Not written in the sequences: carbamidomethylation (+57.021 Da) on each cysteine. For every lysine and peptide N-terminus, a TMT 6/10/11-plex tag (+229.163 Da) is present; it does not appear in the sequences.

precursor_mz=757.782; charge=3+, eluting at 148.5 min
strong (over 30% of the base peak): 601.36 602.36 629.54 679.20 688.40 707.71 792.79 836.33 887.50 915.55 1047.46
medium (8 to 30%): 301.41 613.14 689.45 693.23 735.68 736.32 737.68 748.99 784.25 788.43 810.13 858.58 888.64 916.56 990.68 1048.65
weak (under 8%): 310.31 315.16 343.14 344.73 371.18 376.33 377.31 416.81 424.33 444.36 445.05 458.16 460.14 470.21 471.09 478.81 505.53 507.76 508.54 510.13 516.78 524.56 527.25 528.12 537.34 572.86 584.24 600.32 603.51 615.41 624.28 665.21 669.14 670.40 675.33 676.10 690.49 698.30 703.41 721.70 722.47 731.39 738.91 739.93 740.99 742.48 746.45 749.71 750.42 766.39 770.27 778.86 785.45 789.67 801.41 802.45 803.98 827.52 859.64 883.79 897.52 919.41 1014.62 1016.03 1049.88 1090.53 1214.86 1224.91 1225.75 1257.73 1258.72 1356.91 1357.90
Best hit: FANILVCPIVGGISPQK (prob. 0.99)
PTMs: only the fixed ones
Molecular formula: C99[13C]8H177N23[15N]2O26S
Explained intensity: 75%
Cleavages seen: 11 of 16
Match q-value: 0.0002
Order not shown by the fragments: F1-I4, P8-I9, P15-Q16
Annotated peaks: y(1) at 376.33 | y(3) at 601.36 | y(3)^2 at 301.41 | y(4) at 688.40 | y(5) at 801.41 | y(6) at 858.58 | y(7) at 915.55 | y(8) at 1014.62 | y(8)^2 at 507.76 | y(10)^2 at 613.14 | y(11)^2 at 693.23 | y(12)^2 at 742.48 | b(4) at 675.33 | b(5) at 788.43 | b(6) at 887.50 | b(7) at 1047.46 | b(9) at 1257.73 | b(9)^2 at 629.54 | b(10) at 1356.91 | b(10)^2 at 679.20 | b(11)^2 at 707.71 | b(12)^2 at 736.32 | b(13)^2 at 792.79 | b(14)^2 at 836.33 | y(7)-18 at 897.52 | y(3)+i at 602.36 | y(4)+i at 689.45 | y(5)+i at 802.45 | y(6)+i at 859.64 | b(6)+i at 888.64 | y(7)+i at 916.56 | b(7)+i at 1048.65 | b(10)+i at 1357.90

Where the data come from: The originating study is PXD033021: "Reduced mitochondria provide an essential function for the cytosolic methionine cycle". Species sampled: Paratrimastix pyriformis. Recorded for this sample: material: cells; tmt channels: differential centrifugation subcellular fractions (LOPIT). The digest was prepared with trypsin. The peptide ions were fragmented by CID; the mass spectrometer was Orbitrap Fusion. Fragment m/z values are accurate only to about 0.5.